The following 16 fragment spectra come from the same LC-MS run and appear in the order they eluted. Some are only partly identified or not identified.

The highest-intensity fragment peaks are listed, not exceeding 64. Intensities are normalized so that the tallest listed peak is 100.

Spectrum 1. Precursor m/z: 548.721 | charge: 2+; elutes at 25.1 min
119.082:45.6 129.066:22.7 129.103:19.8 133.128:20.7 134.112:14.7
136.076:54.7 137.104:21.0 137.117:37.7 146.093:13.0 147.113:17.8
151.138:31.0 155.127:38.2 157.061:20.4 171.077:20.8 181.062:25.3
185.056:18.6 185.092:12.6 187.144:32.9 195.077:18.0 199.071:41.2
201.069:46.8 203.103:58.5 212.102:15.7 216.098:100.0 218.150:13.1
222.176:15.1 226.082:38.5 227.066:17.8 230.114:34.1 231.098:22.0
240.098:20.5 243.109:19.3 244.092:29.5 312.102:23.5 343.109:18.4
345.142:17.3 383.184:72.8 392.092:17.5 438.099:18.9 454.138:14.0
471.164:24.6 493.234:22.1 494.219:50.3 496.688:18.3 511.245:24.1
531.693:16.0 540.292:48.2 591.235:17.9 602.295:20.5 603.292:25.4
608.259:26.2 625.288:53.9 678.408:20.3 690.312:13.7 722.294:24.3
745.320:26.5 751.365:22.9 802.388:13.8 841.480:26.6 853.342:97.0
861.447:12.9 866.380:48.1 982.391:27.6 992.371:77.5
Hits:
#1 NEC[+125.0477]NQC[+125.0477]K[+8.0142]: 90%
Ions assigned:
155.127,y1
383.184,y2
511.245,y3
625.288,y4
853.342,y5
982.391,y6
244.092,b2
137.117,y1-H2O
493.234,y3-H2O
494.219,y3-NH3
608.259,y4-NH3
226.082,b2-H2O
227.066,b2-NH3
454.138,b3-H2O
216.098,a2
471.164,internal-C[+125.0477]NQ

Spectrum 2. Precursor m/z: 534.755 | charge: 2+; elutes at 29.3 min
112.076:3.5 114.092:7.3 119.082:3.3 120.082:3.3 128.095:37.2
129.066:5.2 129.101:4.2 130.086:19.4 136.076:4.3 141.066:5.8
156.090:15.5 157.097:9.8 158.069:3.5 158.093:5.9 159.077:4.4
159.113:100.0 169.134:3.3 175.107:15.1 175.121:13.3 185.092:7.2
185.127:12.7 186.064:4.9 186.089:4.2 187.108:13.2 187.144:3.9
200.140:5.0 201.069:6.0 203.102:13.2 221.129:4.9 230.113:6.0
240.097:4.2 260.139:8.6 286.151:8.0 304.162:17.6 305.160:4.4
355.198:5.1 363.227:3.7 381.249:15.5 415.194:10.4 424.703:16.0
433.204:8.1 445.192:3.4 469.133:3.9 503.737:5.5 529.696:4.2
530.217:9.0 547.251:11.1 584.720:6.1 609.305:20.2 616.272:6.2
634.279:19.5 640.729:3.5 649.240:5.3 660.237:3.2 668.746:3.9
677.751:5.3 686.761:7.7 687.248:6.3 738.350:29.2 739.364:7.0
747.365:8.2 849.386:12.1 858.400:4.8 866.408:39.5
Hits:
#1 TTQEC[+125.0477]PVR[+10.0083]: 80%
Ions assigned:
185.127,y1
381.249,y3
609.305,y4
305.160,y4++
738.350,y5
866.408,y6
203.102,b2
849.386,y6-NH3
424.703,y6-H2O++
185.092,b2-H2O
175.107,a2

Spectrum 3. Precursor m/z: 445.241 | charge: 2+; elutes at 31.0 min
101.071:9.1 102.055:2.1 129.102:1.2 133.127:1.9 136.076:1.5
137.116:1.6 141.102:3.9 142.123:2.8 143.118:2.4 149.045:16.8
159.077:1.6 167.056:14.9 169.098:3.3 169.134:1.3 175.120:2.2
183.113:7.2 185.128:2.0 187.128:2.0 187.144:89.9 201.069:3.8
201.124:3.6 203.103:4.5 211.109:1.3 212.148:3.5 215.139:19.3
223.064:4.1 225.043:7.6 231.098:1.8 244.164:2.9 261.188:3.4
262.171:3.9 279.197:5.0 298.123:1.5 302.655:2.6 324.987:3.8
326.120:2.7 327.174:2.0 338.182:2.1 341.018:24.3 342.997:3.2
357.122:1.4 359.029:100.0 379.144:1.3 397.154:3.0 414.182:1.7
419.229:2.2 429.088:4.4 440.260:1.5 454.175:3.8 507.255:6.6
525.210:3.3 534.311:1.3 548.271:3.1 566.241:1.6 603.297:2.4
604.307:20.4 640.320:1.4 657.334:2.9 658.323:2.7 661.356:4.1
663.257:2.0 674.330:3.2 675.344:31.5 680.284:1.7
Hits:
#1 TIAPC[+125.0477]QK[+4.0251]: 65%
Ions assigned:
279.197,y2
507.255,y3
604.307,y4
302.655,y4++
675.344,y5
215.139,b2
133.127,y1-H2O
261.188,y2-H2O
262.171,y2-NH3
658.323,y5-NH3
187.144,a2
397.154,internal-APC[+125.0477]
454.175,internal-PC[+125.0477]Q
525.210,internal-APC[+125.0477]Q
101.071,imm Q

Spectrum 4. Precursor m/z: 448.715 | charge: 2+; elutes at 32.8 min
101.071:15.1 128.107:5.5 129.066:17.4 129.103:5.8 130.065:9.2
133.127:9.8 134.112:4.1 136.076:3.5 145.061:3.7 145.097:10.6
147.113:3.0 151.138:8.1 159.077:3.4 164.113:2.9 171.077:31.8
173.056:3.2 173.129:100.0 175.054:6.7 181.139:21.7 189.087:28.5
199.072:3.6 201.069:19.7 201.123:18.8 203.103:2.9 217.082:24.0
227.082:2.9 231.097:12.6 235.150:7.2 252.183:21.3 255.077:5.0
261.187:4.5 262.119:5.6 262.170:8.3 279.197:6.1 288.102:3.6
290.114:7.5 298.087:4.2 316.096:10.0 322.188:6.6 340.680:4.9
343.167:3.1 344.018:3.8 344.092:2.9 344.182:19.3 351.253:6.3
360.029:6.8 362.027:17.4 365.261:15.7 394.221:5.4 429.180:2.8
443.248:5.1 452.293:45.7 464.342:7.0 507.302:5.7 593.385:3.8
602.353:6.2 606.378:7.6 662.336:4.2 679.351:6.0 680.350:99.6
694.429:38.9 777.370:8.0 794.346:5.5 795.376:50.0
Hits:
#1 TDC[+125.0477]SLAR[+6.0201]: 90%
Ions assigned:
181.139,y1
365.261,y3
452.293,y4
680.350,y5
340.680,y5++
795.376,y6
217.082,b2
164.113,y1-NH3
235.150,y2-NH3
662.336,y5-H2O
777.370,y6-H2O
199.072,b2-H2O
189.087,a2
429.180,internal-C[+125.0477]SL

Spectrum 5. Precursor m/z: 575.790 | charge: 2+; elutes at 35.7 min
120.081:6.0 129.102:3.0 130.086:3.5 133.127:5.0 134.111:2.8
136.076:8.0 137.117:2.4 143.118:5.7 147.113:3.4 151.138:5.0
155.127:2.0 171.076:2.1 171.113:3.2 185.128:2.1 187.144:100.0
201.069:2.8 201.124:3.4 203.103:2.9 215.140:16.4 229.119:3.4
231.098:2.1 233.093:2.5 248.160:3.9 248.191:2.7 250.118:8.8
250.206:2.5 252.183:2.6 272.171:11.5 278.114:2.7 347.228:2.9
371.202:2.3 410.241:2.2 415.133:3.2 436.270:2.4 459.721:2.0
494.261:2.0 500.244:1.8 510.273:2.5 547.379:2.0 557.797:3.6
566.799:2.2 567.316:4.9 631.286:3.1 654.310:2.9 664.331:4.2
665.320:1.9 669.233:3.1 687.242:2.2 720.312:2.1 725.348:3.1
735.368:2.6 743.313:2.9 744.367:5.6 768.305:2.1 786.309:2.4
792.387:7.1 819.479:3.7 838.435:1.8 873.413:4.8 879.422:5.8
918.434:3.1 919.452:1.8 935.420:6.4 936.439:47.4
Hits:
#1 TLGSGAC[+125.0477]GEVK[+4.0251]: 90%
Ions assigned:
151.138,y1
250.206,y2
436.270,y4
664.331,y5
735.368,y6
792.387,y7
879.422,y8
936.439,y9
215.140,b2
133.127,y1-H2O
134.111,y1-NH3
918.434,y9-H2O
459.721,y9-H2O++
187.144,a2
143.118,internal-LG-CO
171.113,internal-LG
201.124,internal-EV-CO
229.119,internal-EV

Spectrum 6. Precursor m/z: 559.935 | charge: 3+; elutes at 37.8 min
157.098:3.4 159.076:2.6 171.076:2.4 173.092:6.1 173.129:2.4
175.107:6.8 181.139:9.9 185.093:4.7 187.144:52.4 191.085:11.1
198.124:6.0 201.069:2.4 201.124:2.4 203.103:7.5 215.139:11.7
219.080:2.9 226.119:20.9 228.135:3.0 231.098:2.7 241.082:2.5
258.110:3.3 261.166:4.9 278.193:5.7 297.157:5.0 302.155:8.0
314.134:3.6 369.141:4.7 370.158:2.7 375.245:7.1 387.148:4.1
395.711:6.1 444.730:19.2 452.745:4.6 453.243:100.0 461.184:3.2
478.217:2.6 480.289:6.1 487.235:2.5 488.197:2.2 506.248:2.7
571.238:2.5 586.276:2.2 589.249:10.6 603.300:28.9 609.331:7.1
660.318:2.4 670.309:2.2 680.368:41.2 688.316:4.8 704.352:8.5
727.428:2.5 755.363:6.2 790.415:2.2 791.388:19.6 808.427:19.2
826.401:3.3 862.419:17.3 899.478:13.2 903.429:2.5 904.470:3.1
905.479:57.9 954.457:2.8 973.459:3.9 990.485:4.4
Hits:
#1 TTEEQVQASTPC[+125.0477]PR[+6.0201]: 90%
Ions assigned:
181.139,y1
278.193,y2
506.248,y3
603.300,y4
302.155,y4++
704.352,y5
791.388,y6
862.419,y7
990.485,y8
203.103,b2
461.184,b4
589.249,b5
688.316,b6
261.166,y2-NH3
586.276,y4-NH3
973.459,y8-NH3
487.235,y8-NH3++
185.093,b2-H2O
314.134,b3-H2O
571.238,b5-H2O
670.309,b6-H2O
175.107,a2
660.318,a6
488.197,internal-TEEQ

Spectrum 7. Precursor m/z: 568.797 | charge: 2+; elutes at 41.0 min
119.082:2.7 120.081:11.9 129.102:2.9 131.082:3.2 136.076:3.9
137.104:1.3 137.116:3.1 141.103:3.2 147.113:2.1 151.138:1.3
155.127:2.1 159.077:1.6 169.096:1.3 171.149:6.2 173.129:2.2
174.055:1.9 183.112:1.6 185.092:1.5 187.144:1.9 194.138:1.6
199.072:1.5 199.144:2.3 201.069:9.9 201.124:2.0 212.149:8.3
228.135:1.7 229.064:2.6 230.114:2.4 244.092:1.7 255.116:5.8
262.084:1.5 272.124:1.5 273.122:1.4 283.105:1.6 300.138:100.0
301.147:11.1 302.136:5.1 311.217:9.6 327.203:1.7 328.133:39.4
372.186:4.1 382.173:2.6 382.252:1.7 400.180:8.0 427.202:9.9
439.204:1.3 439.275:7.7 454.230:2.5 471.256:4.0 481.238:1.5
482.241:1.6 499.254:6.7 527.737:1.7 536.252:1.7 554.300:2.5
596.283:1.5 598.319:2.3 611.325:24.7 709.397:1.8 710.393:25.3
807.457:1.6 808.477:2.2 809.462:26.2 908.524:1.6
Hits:
#1 C[+125.0477]VVVGDGAVGK[+8.0142]: 90%
Ions assigned:
155.127,y1
212.149,y2
311.217,y3
382.252,y4
439.275,y5
554.300,y6
611.325,y7
710.393,y8
809.462,y9
908.524,y10
328.133,b2
427.202,b3
137.116,y1-H2O
194.138,y2-H2O
201.069,a1
300.138,a2
171.149,internal-VV-CO
199.144,internal-VV
228.135,internal-GAV
244.092,internal-DGA
272.124,internal-VGD

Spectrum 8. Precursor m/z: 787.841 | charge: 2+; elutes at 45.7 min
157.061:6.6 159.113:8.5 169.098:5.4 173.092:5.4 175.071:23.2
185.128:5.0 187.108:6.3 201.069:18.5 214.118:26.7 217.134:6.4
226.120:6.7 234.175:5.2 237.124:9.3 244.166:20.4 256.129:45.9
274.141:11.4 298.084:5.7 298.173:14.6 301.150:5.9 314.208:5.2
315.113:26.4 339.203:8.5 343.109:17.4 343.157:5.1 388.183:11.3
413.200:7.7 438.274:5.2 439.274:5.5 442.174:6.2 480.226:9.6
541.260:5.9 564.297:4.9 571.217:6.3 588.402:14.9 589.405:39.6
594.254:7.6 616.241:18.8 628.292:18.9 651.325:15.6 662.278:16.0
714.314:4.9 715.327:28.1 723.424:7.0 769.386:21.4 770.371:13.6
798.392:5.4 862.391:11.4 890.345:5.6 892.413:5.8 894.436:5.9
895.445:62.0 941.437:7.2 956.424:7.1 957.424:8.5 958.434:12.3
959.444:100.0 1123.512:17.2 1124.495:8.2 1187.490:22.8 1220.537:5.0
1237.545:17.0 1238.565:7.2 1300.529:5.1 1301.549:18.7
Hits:
#1 SSVNC[+125.0477]PFSSQDM[+15.9949]K[+4.0251]: 90%
Ions assigned:
298.173,y2
413.200,y3
541.260,y4
628.292,y5
715.327,y6
862.391,y7
959.444,y8
480.226,y8++
1187.490,y9
594.254,y9++
1301.549,y10
175.071,b2
274.141,b3
388.183,b4
616.241,b5
234.175,y2-CH4SO
651.325,y6-CH4SO
798.392,y7-CH4SO
895.445,y8-CH4SO
941.437,y8-H2O
1237.545,y10-CH4SO
157.061,b2-H2O
256.129,b3-H2O
159.113,internal-SV-CO
169.098,internal-SV-H2O
187.108,internal-SV
214.118,internal-VN
301.150,internal-SVN
315.113,internal-NC[+125.0477]-CO
343.109,internal-NC[+125.0477]
442.174,internal-VNC[+125.0477]
662.278,internal-PFSSQD

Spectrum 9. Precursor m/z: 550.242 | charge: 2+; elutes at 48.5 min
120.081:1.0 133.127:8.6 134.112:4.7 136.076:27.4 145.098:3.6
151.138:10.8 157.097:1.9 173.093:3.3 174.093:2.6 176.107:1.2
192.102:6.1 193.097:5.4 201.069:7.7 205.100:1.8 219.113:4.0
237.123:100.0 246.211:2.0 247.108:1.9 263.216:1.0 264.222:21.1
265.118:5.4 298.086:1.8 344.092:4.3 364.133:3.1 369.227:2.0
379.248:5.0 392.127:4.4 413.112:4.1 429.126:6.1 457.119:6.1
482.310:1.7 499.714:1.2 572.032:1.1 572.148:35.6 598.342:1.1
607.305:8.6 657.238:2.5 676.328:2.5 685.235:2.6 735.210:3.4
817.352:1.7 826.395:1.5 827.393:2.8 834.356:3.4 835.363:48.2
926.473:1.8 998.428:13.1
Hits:
#1 TYC[+125.0477]C[+125.0477]DLK[+4.0251]: 90%
Ions assigned:
151.138,y1
264.222,y2
379.248,y3
607.305,y4
835.363,y5
998.428,y6
499.714,y6++
265.118,b2
133.127,y1-H2O
134.112,y1-NH3
246.211,y2-H2O
817.352,y5-H2O
247.108,b2-H2O
237.123,a2
344.092,internal-C[+125.0477]D
364.133,internal-YC[+125.0477]-CO
392.127,internal-YC[+125.0477]
429.126,internal-C[+125.0477]C[+125.0477]-CO
457.119,internal-C[+125.0477]C[+125.0477]
572.148,internal-C[+125.0477]C[+125.0477]D
685.235,internal-C[+125.0477]C[+125.0477]DL
735.210,internal-YC[+125.0477]C[+125.0477]D
136.076,imm Y

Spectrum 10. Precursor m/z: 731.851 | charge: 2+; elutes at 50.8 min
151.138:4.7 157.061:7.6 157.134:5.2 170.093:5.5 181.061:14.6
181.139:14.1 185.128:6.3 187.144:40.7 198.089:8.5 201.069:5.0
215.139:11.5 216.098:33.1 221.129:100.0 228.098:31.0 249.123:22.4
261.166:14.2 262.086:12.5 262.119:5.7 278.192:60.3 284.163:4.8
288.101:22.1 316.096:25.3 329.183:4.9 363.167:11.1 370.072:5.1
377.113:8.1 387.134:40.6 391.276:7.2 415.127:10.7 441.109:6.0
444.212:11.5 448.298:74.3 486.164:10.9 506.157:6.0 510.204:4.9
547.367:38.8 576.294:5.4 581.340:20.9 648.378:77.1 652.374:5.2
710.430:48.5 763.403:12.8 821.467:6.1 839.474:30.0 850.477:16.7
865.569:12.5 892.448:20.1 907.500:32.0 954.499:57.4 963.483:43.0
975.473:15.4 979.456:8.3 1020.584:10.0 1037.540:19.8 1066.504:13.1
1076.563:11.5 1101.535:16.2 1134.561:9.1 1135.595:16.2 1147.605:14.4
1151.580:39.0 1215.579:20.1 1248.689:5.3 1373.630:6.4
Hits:
#1 SC[+125.0477]ALAEDPQELR[+6.0201]: 90%
Ions assigned:
181.139,y1
648.378,y5
763.403,y6
892.448,y7
963.483,y8
1076.563,y9
1147.605,y10
316.096,b2
387.134,b3
288.101,a2

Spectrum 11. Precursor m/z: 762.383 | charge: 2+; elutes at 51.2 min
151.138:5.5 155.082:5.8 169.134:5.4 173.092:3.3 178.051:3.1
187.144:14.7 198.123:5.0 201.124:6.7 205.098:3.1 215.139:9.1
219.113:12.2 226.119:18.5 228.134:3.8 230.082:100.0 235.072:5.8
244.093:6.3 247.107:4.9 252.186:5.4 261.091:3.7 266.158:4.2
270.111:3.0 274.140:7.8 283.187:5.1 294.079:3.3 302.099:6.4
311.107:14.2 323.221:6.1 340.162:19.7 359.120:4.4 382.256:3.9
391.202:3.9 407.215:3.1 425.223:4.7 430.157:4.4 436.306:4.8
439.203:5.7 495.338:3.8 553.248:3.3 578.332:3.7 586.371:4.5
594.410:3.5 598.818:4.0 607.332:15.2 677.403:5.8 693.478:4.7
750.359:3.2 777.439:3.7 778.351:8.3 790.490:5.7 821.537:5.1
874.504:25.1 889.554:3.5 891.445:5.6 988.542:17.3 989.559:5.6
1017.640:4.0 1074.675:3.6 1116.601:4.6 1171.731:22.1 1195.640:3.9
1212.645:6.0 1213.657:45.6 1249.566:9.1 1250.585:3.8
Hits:
#1 YM[+15.9949]PQNPC[+125.0477]IIATK[+4.0251]: 90%
Ions assigned:
151.138,y1
252.186,y2
323.221,y3
436.306,y4
777.439,y6
874.504,y7
988.542,y8
1116.601,y9
1213.657,y10
607.332,y10++
311.107,b2
1195.640,y10-H2O
598.818,y10-NH3++
247.107,b2-CH4SO
340.162,internal-PQN
439.203,internal-PC[+125.0477]I
778.351,internal-PQNPC[+125.0477]I

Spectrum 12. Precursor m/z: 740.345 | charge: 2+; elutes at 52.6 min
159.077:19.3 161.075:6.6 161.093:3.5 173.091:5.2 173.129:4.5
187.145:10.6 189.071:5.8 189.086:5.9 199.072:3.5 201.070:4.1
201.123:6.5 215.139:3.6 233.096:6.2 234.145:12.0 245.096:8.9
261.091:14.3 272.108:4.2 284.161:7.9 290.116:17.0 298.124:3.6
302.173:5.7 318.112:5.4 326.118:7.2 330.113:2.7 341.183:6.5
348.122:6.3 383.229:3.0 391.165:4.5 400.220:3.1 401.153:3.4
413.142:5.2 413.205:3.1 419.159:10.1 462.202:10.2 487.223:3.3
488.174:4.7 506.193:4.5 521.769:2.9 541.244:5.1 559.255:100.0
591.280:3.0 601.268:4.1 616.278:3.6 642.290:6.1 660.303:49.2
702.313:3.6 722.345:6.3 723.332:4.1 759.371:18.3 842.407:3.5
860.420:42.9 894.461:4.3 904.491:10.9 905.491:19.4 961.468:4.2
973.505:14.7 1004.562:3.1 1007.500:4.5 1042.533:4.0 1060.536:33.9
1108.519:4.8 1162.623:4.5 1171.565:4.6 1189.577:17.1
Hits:
#1 TGMESLTVTPC[+125.0477]SK via the M+1 peak: 90%
Ions assigned:
234.145,y2
462.202,y3
559.255,y4
660.303,y5
759.371,y6
860.420,y7
973.505,y8
1060.536,y9
1189.577,y10
159.077,b2
290.116,b3
419.159,b4
506.193,b5
541.244,y4-H2O
642.290,y5-H2O
842.407,y7-H2O
1042.533,y9-H2O
521.769,y9-H2O++
1171.565,y10-H2O
272.108,b3-H2O
401.153,b4-H2O
601.268,b6-H2O
702.313,b7-H2O
391.165,a4
161.075,internal-GM-CO
173.129,internal-SL-CO
187.145,internal-LT-CO
189.071,internal-GM
201.123,internal-SL
215.139,internal-LT
233.096,internal-ME-CO
261.091,internal-ME
284.161,internal-SLT-H2O
298.124,internal-PC[+125.0477]-CO
302.173,internal-SLT
318.112,internal-GME
326.118,internal-PC[+125.0477]
330.113,internal-MES-H2O
348.122,internal-MES

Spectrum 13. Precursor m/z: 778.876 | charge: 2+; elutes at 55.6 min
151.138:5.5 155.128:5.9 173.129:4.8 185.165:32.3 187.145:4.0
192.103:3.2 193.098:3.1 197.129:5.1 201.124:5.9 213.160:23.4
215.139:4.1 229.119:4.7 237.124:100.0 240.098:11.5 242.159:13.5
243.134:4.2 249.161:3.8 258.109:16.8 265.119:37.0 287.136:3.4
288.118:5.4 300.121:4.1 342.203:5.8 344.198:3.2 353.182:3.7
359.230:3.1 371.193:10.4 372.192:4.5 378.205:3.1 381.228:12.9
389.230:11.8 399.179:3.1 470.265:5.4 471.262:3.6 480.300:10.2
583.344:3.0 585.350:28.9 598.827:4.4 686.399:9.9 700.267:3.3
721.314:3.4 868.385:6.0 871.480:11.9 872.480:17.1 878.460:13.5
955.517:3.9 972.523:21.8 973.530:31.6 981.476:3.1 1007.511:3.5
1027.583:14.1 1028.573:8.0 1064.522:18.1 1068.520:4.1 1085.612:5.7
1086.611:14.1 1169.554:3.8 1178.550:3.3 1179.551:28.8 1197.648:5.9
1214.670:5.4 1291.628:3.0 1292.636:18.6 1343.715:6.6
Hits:
#1 TYLDGEGC[+125.0477]IVTEK[+4.0251]: 90%
Ions assigned:
151.138,y1
381.228,y3
480.300,y4
878.460,y7
1007.511,y8
1064.522,y9
1179.551,y10
1292.636,y11
265.119,b2
378.205,b3
237.124,a2

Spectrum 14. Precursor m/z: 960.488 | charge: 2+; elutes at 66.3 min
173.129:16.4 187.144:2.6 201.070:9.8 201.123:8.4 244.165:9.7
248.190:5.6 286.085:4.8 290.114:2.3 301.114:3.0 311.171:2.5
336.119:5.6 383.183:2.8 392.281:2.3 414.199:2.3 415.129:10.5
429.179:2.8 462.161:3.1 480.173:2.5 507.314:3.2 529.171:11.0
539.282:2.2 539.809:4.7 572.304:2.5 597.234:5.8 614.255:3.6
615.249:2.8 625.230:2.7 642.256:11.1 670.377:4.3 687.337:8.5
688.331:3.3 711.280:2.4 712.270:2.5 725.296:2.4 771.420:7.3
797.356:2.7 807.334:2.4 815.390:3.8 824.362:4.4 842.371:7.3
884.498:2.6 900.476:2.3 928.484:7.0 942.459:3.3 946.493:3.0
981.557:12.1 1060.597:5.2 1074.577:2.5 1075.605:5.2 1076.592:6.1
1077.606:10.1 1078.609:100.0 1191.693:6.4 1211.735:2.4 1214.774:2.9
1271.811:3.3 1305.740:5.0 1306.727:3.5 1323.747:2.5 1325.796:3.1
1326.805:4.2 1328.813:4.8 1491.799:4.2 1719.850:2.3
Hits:
#1 TVC[+125.0477]GENLPPLTYDQLK[+4.0251]: 90%
Ions assigned:
392.281,y3
507.314,y4
670.377,y5
771.420,y6
884.498,y7
981.557,y8
1078.609,y9
539.809,y9++
1191.693,y10
1305.740,y11
1491.799,y13
1719.850,y14
201.123,b2
429.179,b3
615.249,b5
842.371,b7
1060.597,y9-H2O
597.234,b5-H2O
711.280,b6-H2O
824.362,b7-H2O
173.129,a2
286.085,internal-C[+125.0477]G
301.114,internal-GEN
414.199,internal-GENL
415.129,internal-C[+125.0477]GE
529.171,internal-C[+125.0477]GEN
687.337,internal-PPLTYD

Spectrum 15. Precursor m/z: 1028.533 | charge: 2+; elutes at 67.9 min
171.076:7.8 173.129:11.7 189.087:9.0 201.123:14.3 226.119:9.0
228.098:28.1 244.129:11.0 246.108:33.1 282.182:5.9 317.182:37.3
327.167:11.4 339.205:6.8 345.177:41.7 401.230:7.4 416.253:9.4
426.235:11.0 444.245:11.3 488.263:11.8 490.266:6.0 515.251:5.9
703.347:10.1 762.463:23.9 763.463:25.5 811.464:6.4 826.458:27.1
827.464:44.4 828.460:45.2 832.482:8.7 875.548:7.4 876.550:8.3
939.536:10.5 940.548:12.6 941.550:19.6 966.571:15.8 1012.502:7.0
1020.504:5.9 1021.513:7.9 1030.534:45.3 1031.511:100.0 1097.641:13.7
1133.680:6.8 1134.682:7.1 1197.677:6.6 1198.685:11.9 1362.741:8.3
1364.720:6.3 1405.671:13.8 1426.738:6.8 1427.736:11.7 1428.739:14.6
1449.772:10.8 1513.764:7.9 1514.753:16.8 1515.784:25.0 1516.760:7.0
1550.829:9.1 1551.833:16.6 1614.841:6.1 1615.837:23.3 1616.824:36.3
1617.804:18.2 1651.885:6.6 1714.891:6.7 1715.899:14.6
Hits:
#1 TSGVVTSC[+125.0477]TGVLPQLSM[+15.9949]VK[+8.0142]: 90%
Ions assigned:
401.230,y3
488.263,y4
826.458,y7
939.536,y8
189.087,b2
246.108,b3
345.177,b4
444.245,b5
762.463,y7-CH4SO
875.548,y8-CH4SO
171.076,b2-H2O
228.098,b3-H2O
327.167,b4-H2O
426.235,b5-H2O
317.182,a4
416.253,a5
226.119,internal-SGV-H2O
244.129,internal-SGV
339.205,internal-LPQ
876.550,y8-CH4SO isotope

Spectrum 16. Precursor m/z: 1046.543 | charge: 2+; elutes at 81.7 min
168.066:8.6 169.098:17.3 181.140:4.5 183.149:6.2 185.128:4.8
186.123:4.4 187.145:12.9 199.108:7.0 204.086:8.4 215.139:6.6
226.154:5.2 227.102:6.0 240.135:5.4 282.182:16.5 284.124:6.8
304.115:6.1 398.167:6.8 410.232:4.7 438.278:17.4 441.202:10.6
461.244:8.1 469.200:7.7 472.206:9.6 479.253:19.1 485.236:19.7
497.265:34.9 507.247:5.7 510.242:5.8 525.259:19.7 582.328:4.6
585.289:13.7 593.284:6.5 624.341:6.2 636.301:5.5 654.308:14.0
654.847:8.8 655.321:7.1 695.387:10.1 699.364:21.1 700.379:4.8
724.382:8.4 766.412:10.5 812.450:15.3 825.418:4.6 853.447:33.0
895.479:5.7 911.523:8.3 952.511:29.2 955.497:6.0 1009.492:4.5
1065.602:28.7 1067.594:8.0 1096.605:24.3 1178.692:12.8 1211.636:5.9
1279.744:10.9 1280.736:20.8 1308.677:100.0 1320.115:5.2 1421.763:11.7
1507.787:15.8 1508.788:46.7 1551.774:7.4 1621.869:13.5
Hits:
#1 TSDPALC[+125.0477]TLIVSAAADSAVR[+6.0201]: 90%
Ions assigned:
181.140,y1
438.278,y4
624.341,y6
695.387,y7
766.412,y8
853.447,y9
952.511,y10
1065.602,y11
1178.692,y12
1279.744,y13
1507.787,y14
304.115,b3
472.206,b5
585.289,b6
282.182,internal-PAL
284.124,internal-DPA
510.242,internal-PALC[+125.0477]

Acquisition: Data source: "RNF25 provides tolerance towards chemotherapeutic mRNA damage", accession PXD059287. The biological material was derived from Homo sapiens. Protease used: trypsin. Fragmentation was carried out by HCD, with Q Exactive Plus as the instrument.